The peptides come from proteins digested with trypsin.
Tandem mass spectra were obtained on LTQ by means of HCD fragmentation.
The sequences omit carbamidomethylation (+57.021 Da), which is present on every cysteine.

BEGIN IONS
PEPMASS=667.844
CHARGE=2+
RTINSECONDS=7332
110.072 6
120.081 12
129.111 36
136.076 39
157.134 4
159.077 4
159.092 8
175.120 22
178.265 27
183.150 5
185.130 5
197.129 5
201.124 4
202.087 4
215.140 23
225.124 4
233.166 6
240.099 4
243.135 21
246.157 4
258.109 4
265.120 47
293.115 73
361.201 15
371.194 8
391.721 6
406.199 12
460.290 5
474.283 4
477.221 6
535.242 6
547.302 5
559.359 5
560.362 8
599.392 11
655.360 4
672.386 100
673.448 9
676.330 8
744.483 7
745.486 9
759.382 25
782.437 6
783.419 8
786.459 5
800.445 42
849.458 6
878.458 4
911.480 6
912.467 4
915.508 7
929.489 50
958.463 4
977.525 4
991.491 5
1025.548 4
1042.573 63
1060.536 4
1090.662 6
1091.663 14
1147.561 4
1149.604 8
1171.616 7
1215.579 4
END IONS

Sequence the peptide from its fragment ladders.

The 2+ precursor ion, m/z 667.844, has neutral mass 1333.673 Da.

y ions: C-terminus first, starting mass water plus a proton (19.018):
y1 175.120: +156.102 = R
y2 361.201: +186.081 = W
y3 474.283: +113.082 = L/I
y5 672.386: +198.103 = a gap consistent with P + T
y6 800.445: +128.059 = Q
y7 929.489: +129.044 = E
y8 1042.573: +113.084 = L/I
y9 1171.616: +129.043 = E
Delta (MH+ - last y): 163.06 = Y

Reading from the N-terminal end, the b series starts at a proton (1.007):
b2 293.115: +292.108 = a gap consistent with E + Y
b3 406.199: +113.084 = L/I
b4 535.242: +129.043 = E

That gives YELEQ<gap 198.103>LWR; these steps do not settle the rest. Each L may be isoleucine.

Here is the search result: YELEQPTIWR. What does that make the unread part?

Gap 198.103 -> PT (198.100)
Calculated mass 1333.667 Da; observed 1333.673 Da.

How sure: 99%
Fragment ions: [(672.386, "y5+"), (293.115, "b2+"), (1042.573, "y8+"), (929.489, "y7+"), (265.120, "a2+"), (800.445, "y6+"), (136.076, "immonium Y"), (215.140, "int(TI)"), (175.120, "y1+"), (243.135, "int(EL)"), (361.201, "y2+"), (406.199, "b3+"), (159.092, "immonium W"), (783.419, "y6-NH3+"), (371.194, "int(LEQ)"), (1171.616, "y9+"), (391.721, "y6-H2O++"), (911.480, "y7-H2O+"), (782.437, "y6-H2O+"), (535.242, "b4+"), (197.129, "int(TI-H2O)"), (225.124, "int(EL-H2O)"), (655.360, "y5-NH3+"), (474.283, "y3+"), (1025.548, "y8-NH3+"), (912.467, "y7-NH3+"), (258.109, "int(EQ)"), (240.099, "int(EQ-H2O)")]